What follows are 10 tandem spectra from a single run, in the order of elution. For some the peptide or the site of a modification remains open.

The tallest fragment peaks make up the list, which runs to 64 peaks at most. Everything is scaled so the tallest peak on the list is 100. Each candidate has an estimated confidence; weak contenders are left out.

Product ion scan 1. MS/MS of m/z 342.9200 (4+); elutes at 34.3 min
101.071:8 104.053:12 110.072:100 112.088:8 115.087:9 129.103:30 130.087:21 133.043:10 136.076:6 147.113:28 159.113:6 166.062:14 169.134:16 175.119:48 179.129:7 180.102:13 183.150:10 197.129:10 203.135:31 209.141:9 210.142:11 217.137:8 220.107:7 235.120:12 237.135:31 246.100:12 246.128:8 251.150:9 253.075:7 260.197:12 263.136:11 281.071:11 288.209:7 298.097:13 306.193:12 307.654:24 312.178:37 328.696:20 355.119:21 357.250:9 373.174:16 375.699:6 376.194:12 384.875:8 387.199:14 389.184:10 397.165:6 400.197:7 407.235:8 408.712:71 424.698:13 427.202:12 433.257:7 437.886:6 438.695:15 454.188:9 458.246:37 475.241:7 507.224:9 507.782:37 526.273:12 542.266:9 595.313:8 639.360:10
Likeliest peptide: GC[Carbamidomethyl]HVVC[Carbamidomethyl]IRPDR (90%)
Chemical formula: C55H93N21O16S2
Intensity explained: 40%
Source protein: Alpha-tocopherol transfer protein-like (TTPAL, Q9BTX7)
Position in protein: 140-150
Assignments: 175.119 (y(1)), 387.199 (y(3)), 328.696 (y(5)^2), 408.712 (y(6)^2), 458.246 (y(7)^2), 507.782 (y(8)^2), 437.886 (y(10)^3), 355.119 (b(3)), 454.188 (b(4)), 526.273 (y(4)-17), 639.360 (y(5)-17), 400.197 (y(6)-17^2), 397.165 (C[Carbamidomethyl]HV internal), 110.072 (imm. H), 112.088 (imm. R-17), 133.043 (imm. C(cam))

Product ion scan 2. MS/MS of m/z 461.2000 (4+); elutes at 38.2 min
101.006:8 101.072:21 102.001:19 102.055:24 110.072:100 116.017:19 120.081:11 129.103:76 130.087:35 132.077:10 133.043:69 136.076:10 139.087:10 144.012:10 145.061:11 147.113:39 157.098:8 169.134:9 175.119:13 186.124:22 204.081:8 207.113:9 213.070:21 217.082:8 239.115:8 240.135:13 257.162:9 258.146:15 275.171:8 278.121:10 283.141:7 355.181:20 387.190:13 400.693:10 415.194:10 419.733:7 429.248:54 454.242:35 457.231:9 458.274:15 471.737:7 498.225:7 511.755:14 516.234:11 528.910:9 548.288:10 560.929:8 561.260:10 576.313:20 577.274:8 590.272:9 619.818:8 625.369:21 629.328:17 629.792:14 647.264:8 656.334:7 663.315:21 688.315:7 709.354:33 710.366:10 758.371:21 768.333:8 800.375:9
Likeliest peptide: C[Carbamidomethyl]PSTHSEELHDC[Carbamidomethyl]IQK via the M+1 peak (90%)
Chemical formula: C74H117N23O28S2
Intensity explained: 45%
Source protein: Glutamate--cysteine ligase regulatory subunit (GCLM, P48507)
Position in protein: 35-49
Assignments: 147.113 (y(1)), 275.171 (y(2)), 548.288 (y(4)), 663.315 (y(5)), 800.375 (y(6)), 400.693 (y(6)^2), 457.231 (y(7)^2), 629.792 (y(10)^2), 560.929 (y(14)^3), 647.264 (b(11)^2), 129.103 (y(1)-18), 130.087 (y(1)-17), 257.162 (y(2)-18), 258.146 (y(2)-17), 577.274 (y(9)-18^2), 133.043 (a(1)), 101.072 (imm. Q), 102.055 (imm. E), 110.072 (imm. H), 561.260 (y(14)^3 13C)

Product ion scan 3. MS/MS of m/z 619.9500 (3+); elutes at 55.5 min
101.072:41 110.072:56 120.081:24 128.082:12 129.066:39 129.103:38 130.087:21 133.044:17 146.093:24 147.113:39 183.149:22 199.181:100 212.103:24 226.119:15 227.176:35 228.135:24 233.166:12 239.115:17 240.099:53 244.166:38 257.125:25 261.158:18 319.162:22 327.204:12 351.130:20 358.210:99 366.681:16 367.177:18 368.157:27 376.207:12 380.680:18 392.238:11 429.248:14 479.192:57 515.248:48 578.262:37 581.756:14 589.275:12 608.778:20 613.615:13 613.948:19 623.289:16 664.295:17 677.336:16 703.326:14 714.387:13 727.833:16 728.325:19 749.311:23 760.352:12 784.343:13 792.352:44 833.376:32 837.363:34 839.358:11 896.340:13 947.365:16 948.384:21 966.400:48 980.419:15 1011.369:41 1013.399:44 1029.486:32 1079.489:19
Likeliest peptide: QQQQQHIEC[Carbamidomethyl]VVC[Carbamidomethyl]GDK via the M+1 peak (90%)
Chemical formula: C74H121N25O27S2
Intensity explained: 46%
Source protein: COUP transcription factor 2 (NR2F2, P24468)
Position in protein: 71-85
Assignments: 147.113 (y(1)), 319.162 (y(3)), 479.192 (y(4)), 240.099 (y(4)^2), 578.262 (y(5)), 677.336 (y(6)), 837.363 (y(7)), 966.400 (y(8)), 1079.489 (y(9)), 608.778 (y(10)^2), 257.125 (b(2)), 129.103 (y(1)-18), 130.087 (y(1)-17), 664.295 (y(11)-17^2), 727.833 (y(12)-18^2), 728.325 (y(12)-17^2), 792.352 (y(13)-17^2), 239.115 (b(2)-18), 367.177 (b(3)-18), 368.157 (b(3)-17), 623.289 (b(5)-18), 760.352 (b(6)-18), 380.680 (b(6)-18^2), 581.756 (b(9)-18^2), 101.072 (a(1)), 613.615 (precursor-18^3), 613.948 (precursor-17^3), 110.072 (imm. H), 133.044 (imm. C(cam))

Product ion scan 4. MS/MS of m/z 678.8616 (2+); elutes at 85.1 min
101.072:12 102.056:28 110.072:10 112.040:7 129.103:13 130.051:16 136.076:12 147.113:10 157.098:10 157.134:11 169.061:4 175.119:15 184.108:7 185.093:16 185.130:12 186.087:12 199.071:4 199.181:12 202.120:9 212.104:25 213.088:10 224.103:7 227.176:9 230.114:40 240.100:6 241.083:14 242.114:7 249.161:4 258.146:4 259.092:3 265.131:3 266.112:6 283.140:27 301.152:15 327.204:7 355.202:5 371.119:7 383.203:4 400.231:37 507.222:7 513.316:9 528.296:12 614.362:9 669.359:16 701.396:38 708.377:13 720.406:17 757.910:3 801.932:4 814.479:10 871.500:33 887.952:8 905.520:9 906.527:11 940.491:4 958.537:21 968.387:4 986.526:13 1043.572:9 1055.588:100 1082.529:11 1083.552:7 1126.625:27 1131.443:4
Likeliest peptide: QTAPSGLSTLPQR via the M+1 peak (90%)
Chemical formula: C57H98N18O20
Intensity explained: 60%
Source protein: Aurora kinase B (AURKB, Q96GD4)
Position in protein: 15-27
Assignments: 175.119 (y(1)), 400.231 (y(3)), 513.316 (y(4)), 614.362 (y(5)), 701.396 (y(6)), 814.479 (y(7)), 871.500 (y(8)), 958.537 (y(9)), 1055.588 (y(10)), 528.296 (y(10)^2), 1126.625 (y(11)), 230.114 (b(2)), 301.152 (b(3)), 383.203 (y(3)-17), 212.104 (b(2)-18), 213.088 (b(2)-17), 283.140 (b(3)-18), 101.072 (a(1)), 202.120 (a(2)), 669.359 (precursor-18^2), 157.098 (PS-28 internal), 185.093 (PS internal), 224.103 (PSG-18 internal), 242.114 (PSG internal), 258.146 (SGL internal)

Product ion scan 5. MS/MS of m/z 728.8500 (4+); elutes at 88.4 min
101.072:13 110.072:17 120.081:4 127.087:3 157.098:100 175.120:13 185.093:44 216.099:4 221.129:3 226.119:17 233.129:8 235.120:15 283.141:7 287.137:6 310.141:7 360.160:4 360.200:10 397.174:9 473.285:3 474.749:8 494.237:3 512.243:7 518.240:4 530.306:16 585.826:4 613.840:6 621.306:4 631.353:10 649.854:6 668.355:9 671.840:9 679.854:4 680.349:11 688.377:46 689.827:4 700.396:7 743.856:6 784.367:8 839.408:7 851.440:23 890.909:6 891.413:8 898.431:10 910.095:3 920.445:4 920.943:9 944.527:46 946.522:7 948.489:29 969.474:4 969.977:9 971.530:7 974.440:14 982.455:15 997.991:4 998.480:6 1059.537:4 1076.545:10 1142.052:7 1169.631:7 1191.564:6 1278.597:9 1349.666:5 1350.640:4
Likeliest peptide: SPPDPHASQGPPASVHASDQPYGTGLGQR via the M+1 peak (90%)
Chemical formula: C124H187N39O43
Intensity explained: 65%
Source protein: Protein Shroom1 (SHROOM1, Q2M3G4)
Position in protein: 401-429
Assignments: 175.120 (y(1)), 360.200 (y(3)), 473.285 (y(4)), 530.306 (y(5)), 631.353 (y(6)), 688.377 (y(7)), 851.440 (y(8)), 948.489 (y(9)), 474.749 (y(9)^2), 1076.545 (y(10)), 743.856 (y(14)^2), 920.943 (y(18)^2), 969.474 (y(19)^2), 997.991 (y(20)^2), 185.093 (b(2)), 397.174 (b(4)), 974.440 (b(10)), 982.455 (b(20)^2), 157.098 (a(2)), 216.099 (SQ internal), 226.119 (QP internal), 235.120 (PH internal), 283.141 (QGP internal), 310.141 (PPD internal), 518.240 (PDPHA internal), 101.072 (imm. Q), 110.072 (imm. H), 969.977 (y(19)^2 13C)
Another precursor seems to contribute: ASAGPQPLLVQSC[Carbamidomethyl]K/2 at m/z 728.39, with 287.137 (b(4)), 621.306 (y(5)), 944.527 (y(8)), 1169.631 (y(10))

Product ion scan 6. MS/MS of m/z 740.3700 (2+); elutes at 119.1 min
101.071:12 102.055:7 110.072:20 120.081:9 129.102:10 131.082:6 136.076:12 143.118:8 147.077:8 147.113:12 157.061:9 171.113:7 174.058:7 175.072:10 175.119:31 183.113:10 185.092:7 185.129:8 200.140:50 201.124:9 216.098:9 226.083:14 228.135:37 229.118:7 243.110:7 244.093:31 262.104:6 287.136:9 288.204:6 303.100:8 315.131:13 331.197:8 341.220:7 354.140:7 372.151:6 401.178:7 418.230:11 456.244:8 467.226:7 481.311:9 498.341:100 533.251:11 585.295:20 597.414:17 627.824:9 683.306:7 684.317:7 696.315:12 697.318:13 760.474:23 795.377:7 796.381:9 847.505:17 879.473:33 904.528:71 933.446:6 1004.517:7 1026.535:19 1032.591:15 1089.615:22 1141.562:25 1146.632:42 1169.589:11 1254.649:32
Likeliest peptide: SSSAGGQGSYVPLLR via the M+1 peak (90%)
Chemical formula: C63H103N19O22
Intensity explained: 48%
Source protein: Lipolysis-stimulated lipoprotein receptor (LSR, Q86X29)
Position in protein: 363-377
Assignments: 175.119 (y(1)), 288.204 (y(2)), 498.341 (y(4)), 597.414 (y(5)), 760.474 (y(6)), 847.505 (y(7)), 904.528 (y(8)), 1032.591 (y(9)), 1089.615 (y(10)), 1146.632 (y(11)), 175.072 (b(2)), 262.104 (b(3)), 481.311 (y(4)-17), 157.061 (b(2)-18), 244.093 (b(3)-18), 315.131 (b(4)-18), 372.151 (b(5)-18), 147.077 (a(2)), 216.098 (SAG internal), 243.110 (GGQ internal), 101.071 (imm. Q), 136.076 (imm. Y)

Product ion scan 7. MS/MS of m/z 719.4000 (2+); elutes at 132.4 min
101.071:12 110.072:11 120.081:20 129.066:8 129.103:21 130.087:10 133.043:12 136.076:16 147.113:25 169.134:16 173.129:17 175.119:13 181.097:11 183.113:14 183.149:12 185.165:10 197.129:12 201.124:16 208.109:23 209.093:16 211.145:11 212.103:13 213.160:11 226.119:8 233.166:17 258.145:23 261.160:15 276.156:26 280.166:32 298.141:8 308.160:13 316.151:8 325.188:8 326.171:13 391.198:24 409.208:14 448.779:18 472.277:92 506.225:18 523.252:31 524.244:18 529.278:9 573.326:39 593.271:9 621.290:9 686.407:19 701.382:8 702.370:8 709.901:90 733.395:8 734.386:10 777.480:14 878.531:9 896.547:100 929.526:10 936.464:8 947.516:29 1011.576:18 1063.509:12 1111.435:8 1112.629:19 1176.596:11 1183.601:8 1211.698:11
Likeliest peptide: QPVTDPLLTPVEK via the M+1 peak (90%)
Chemical formula: C65H109N15O21
Intensity explained: 69%
Source protein: U3 small nucleolar RNA-associated protein 14 homolog A (UTP14A, Q9BVJ6)
Position in protein: 197-209
Assignments: 147.113 (y(1)), 276.156 (y(2)), 472.277 (y(4)), 573.326 (y(5)), 686.407 (y(6)), 896.547 (y(8)), 448.779 (y(8)^2), 1011.576 (y(9)), 1112.629 (y(10)), 1211.698 (y(11)), 226.119 (b(2)), 325.188 (b(3)), 129.103 (y(1)-18), 130.087 (y(1)-17), 258.145 (y(2)-18), 878.531 (y(8)-18), 208.109 (b(2)-18), 209.093 (b(2)-17), 308.160 (b(3)-17), 409.208 (b(4)-17), 523.252 (b(5)-18), 621.290 (b(6)-17), 733.395 (b(7)-18), 947.516 (b(9)-18), 101.071 (a(1)), 709.901 (precursor-18^2), 169.134 (PV-28 internal), 173.129 (VT-28 internal), 183.113 (VT-18 internal), 183.149 (PL-28 internal), 197.129 (PV internal), 201.124 (VT internal), 211.145 (PL internal), 298.141 (VTD-18 internal), 316.151 (VTD internal), 326.171 (DPL internal)

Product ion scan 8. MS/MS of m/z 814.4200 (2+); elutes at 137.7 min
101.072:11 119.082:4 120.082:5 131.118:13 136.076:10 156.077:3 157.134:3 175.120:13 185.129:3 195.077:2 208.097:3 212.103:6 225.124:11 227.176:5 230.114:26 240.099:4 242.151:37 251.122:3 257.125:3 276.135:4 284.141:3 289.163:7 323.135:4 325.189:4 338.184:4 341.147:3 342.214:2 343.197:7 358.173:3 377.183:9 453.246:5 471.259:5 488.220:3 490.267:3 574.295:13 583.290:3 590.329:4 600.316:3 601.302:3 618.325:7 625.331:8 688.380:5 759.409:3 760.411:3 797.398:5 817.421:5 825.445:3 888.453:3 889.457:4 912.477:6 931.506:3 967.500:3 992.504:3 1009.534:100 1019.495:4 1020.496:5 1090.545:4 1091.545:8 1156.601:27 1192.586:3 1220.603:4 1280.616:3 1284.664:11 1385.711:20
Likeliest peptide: LQTQFPSTVSTVYR via the M+1 peak (90%)
Chemical formula: C73H115N19O23
Intensity explained: 70%
Source protein: Cytoplasmic tRNA 2-thiolation protein 2 (CTU2, Q2VPK5)
Position in protein: 353-366
Assignments: 175.120 (y(1)), 338.184 (y(2)), 625.331 (y(5)), 825.445 (y(7)), 912.477 (y(8)), 1009.534 (y(9)), 1156.601 (y(10)), 1284.664 (y(11)), 1385.711 (y(12)), 242.151 (b(2)), 343.197 (b(3)), 471.259 (b(4)), 618.325 (b(5)), 992.504 (y(9)-17), 225.124 (b(2)-17), 325.189 (b(3)-18), 453.246 (b(4)-18), 600.316 (b(5)-18), 601.302 (b(5)-17), 590.329 (a(5)), 212.103 (QT-18 internal), 230.114 (QT internal), 276.135 (QF internal), 358.173 (QTQ internal), 377.183 (TQF internal), 101.072 (imm. Q), 120.082 (imm. F), 136.076 (imm. Y)

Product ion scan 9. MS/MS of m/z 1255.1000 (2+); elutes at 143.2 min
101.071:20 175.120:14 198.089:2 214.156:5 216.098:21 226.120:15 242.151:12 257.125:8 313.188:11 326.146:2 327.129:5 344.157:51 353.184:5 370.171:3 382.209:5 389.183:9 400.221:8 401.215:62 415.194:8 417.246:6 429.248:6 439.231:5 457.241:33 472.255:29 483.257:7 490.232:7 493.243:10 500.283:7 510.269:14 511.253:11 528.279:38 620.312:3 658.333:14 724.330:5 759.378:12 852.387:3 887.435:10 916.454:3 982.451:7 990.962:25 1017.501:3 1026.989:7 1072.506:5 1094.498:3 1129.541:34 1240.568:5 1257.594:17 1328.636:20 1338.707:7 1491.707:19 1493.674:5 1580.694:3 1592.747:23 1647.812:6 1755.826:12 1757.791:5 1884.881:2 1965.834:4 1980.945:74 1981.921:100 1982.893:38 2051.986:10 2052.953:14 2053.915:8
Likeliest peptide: SQQLAPQYTYAQGGQQTWAPER via the M+1 peak (90%)
Chemical formula: C110H162N32O36
Intensity explained: 64%
Source protein: Filamin-A (FLNA, P21333)
Position in protein: 1754-1775
Assignments: 175.120 (y(1)), 401.215 (y(3)), 472.255 (y(4)), 658.333 (y(5)), 759.378 (y(6)), 887.435 (y(7)), 1129.541 (y(10)), 1257.594 (y(11)), 1328.636 (y(12)), 1491.707 (y(13)), 1592.747 (y(14)), 1755.826 (y(15)), 990.962 (y(17)^2), 216.098 (b(2)), 344.157 (b(3)), 457.241 (b(4)), 528.279 (b(5)), 916.454 (b(8)), 1017.501 (b(9)), 1240.568 (y(11)-17), 982.451 (y(17)-17^2), 198.089 (b(2)-18), 326.146 (b(3)-18), 327.129 (b(3)-17), 439.231 (b(4)-18), 510.269 (b(5)-18), 511.253 (b(5)-17), 429.248 (a(4)), 500.283 (a(5)), 214.156 (QL-28 internal), 226.120 (PQ internal), 242.151 (QL internal), 257.125 (QQ internal), 313.188 (QLA internal), 389.183 (PQY internal), 415.194 (GQQT internal), 490.232 (PQYT internal), 724.330 (PQYTYA internal), 101.071 (imm. Q)

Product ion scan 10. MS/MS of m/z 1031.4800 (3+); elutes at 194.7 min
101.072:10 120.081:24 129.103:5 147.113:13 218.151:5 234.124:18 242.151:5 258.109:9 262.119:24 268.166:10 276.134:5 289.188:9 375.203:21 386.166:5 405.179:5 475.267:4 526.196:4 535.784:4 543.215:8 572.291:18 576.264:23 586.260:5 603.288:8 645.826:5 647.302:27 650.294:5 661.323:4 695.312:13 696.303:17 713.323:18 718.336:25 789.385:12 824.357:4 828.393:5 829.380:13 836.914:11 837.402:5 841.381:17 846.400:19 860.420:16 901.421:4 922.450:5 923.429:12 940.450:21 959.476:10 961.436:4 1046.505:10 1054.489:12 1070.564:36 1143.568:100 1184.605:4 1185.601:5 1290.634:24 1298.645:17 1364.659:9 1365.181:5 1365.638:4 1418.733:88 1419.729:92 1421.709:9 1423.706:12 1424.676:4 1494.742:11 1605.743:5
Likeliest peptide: QGGQGDGIQVNSQFQ[Deamidated]QEFPSLQAAGDQEK (35%); QGGQGDGIQVNSQFQQ[Deamidated]EFPSLQAAGDQEK (25%); QGGQGDGIQVNSQ[Deamidated]FQQEFPSLQAAGDQEK (25%); QGGQGDGIQVNSQFQQEFPSLQAAGDQEK via the M+1 peak (10%)
Source protein: Protein PRRC2C (PRRC2C, Q9Y520)
Position in protein: 126-154
Assignments, assuming the first: 147.113 (y(1)), 576.264 (y(5)), 647.302 (y(6)), 718.336 (y(7)), 846.400 (y(8)), 959.476 (y(9)), 1046.505 (y(10)), 1143.568 (y(11)), 572.291 (y(11)^2), 1290.634 (y(12)), 645.826 (y(12)^2), 543.215 (b(6)), 713.323 (b(8)), 841.381 (b(9)), 940.450 (b(10)), 1054.489 (b(11)), 129.103 (y(1)-18), 828.393 (y(8)-18), 829.380 (y(8)-17), 526.196 (b(6)-17), 695.312 (b(8)-18), 696.303 (b(8)-17), 824.357 (b(9)-17), 922.450 (b(10)-18), 923.429 (b(10)-17), 101.072 (a(1)), 242.151 (IQ internal), 258.109 (Q[Deamidated]Q internal), 276.134 (QF internal), 405.179 (QFQ[Deamidated] internal), 120.081 (imm. F)

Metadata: Biological source: Homo sapiens. Experimental condition: strain: HMEC; material: cell line. Cleavage enzyme: trypsin. Precursors were fragmented using HCD.